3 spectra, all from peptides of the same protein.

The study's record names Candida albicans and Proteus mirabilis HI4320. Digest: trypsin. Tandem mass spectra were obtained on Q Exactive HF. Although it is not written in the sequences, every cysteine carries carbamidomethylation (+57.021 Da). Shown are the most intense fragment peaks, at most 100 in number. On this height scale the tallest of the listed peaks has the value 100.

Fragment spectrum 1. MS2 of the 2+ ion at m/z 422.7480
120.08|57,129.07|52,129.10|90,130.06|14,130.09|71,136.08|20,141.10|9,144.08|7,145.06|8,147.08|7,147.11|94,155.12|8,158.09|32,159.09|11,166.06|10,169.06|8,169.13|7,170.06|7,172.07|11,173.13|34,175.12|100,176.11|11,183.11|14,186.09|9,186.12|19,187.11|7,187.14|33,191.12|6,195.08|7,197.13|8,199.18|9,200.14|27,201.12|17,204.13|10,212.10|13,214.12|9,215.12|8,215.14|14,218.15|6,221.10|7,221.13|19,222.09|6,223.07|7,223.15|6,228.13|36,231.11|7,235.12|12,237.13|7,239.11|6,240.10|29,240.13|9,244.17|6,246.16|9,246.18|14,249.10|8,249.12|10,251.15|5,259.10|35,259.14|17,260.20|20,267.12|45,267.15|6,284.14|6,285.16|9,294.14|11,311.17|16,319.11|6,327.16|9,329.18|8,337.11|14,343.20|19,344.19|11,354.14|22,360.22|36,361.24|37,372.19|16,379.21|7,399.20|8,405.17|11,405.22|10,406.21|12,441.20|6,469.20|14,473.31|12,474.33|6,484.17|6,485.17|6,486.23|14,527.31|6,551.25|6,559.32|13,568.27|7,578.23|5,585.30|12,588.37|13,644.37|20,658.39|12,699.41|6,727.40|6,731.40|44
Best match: ISGNINVK, 0.98
Peak assignments: y1 +K at 147.11, y2 +V at 246.18, y3 +N at 360.22, y4 +I at 473.31, y6 +GN at 644.37, y7 +S at 731.40, b2 +IS at 201.12, b4 +GN at 372.19, y1-H2O at 129.10, y1-NH3 at 130.09, y3-NH3 at 343.20, b2-H2O at 183.11, b3-H2O at 240.13, a2 at 173.13, a4 at 344.19, int. SGN at 259.10, int. GNI at 285.16, int. GNIN at 399.20

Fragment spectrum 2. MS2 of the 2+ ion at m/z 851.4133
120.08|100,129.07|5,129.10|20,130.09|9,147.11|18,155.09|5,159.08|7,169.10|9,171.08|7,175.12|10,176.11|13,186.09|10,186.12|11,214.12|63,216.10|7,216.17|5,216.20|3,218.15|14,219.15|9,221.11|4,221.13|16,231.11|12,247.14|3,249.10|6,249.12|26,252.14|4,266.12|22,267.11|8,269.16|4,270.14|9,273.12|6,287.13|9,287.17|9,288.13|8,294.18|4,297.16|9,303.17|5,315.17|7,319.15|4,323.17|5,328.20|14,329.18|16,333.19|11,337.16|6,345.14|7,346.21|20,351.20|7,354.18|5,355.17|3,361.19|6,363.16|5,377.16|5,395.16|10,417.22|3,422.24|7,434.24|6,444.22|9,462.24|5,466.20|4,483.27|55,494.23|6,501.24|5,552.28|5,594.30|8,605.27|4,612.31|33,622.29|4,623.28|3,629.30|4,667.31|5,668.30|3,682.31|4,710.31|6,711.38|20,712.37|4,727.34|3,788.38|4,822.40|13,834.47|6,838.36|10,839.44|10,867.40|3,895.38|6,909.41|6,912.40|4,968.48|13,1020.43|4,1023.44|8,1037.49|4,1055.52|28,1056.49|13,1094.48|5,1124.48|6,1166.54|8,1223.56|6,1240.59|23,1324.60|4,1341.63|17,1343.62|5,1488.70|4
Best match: GGVFTGQSEQVEHQAK, 0.99
Peak assignments: y1 +K at 147.11, y2 +A at 218.15, y3 +Q at 346.21, y4 +H at 483.27, y5 +E at 612.31, y6 +V at 711.38, y7 +Q at 839.44, y8 +E at 968.48, y9 +S at 1055.52, y11 +GQ at 1240.59, y12 +T at 1341.63, y13 +F at 1488.70, b3 +GGV at 214.12, b4 +F at 361.19, b5 +T at 462.24, y1-H2O at 129.10, y1-NH3 at 130.09, y3-H2O at 328.20, y3-NH3 at 329.18, y5-H2O at 594.30, y7-NH3 at 822.40, y9-H2O at 1037.49, y10-NH3 at 1166.54, y11-NH3 at 1223.56, y12-NH3 at 1324.60, b5-H2O at 444.22, b6-H2O at 501.24, b7-H2O at 629.30, a3 at 186.12, a4 at 333.19, int. TG at 159.08, int. GQ at 186.09, int. QS at 216.10, int. VF-CO at 219.15, int. FT-CO at 221.13, int. FT-H2O at 231.11, int. VF at 247.14, int. EH-H2O at 249.10, int. FT at 249.12, int. HQ at 266.12, int. EH at 267.11, int. GQS at 273.12, int. TGQ at 287.13, int. HQA at 337.16, int. EHQ-H2O at 377.16, int. EHQ at 395.16, int. QVEH at 494.23, F immonium at 120.08

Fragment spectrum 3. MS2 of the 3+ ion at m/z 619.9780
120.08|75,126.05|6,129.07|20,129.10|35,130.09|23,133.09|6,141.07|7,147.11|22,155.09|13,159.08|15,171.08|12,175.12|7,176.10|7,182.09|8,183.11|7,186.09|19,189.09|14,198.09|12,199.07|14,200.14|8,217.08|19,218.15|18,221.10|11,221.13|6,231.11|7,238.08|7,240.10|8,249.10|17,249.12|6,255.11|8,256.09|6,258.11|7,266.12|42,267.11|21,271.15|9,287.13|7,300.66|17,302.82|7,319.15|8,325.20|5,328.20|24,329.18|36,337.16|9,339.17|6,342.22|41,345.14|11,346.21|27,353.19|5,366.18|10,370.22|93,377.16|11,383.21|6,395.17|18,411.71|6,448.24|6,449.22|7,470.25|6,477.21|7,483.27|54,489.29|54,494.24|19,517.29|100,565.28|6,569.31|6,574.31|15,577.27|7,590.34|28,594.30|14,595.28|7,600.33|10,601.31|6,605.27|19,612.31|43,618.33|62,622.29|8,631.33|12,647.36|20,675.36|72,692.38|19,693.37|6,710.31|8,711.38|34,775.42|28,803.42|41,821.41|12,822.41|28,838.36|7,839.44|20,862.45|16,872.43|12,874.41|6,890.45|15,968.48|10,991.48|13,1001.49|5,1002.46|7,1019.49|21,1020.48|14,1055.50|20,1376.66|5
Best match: RGGVFTGQSEQVEHQAK, 0.99
Peak assignments: y1 +K at 147.11, y2 +A at 218.15, y3 +Q at 346.21, y4 +H at 483.27, y5 +E at 612.31, y6 +V at 711.38, y7 +Q at 839.44, y8 +E at 968.48, y9 +S at 1055.50, b3 +RGG at 271.15, b4 +V at 370.22, b5 +F at 517.29, b6 +T at 618.33, b7 +G at 675.36, b8 +Q at 803.42, b9 +S at 890.45, b10 +E at 1019.49, y1-H2O at 129.10, y1-NH3 at 130.09, y2-H2O at 200.14, y3-H2O at 328.20, y3-NH3 at 329.18, y5-H2O at 594.30, y5-NH3 at 595.28, y6-H2O at 693.37, y7-NH3 at 822.41, y7-NH3(2+) at 411.71, b4-NH3 at 353.19, b6-H2O at 600.33, b6-NH3 at 601.31, b6-H2O(2+) at 300.66, b9-H2O at 872.43, b10-H2O at 1001.49, b10-NH3 at 1002.46, b11-H2O(2+) at 565.28, a4 at 342.22, a5 at 489.29, a6 at 590.34, a7 at 647.36, a8 at 775.42, a9 at 862.45, int. TG-H2O at 141.07, int. TG at 159.08, int. GQ at 186.09, int. SE-CO at 189.09, int. SE-H2O at 199.07, int. SE at 217.08, int. FT-CO at 221.13, int. FT-H2O at 231.11, int. EQ-H2O at 240.10, int. EH-H2O at 249.10, int. FT at 249.12, int. EQ at 258.11, int. HQ at 266.12, int. EH at 267.11, int. TGQ at 287.13, int. HQA at 337.16, int. QSE at 345.14, int. VEH at 366.18, int. EHQ-H2O at 377.16, int. EHQ at 395.17, int. QVEH at 494.24, F immonium at 120.08

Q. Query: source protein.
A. Membrane protein (Ccm1 protein) (ccm, B4F0H9, Proteus mirabilis).

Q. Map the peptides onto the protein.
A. ISGNINVK (115-122), RGGVFTGQSEQVEHQAK (179-195), GGVFTGQSEQVEHQAK (180-195).

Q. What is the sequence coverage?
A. They cover 25 of 228 residues (11%).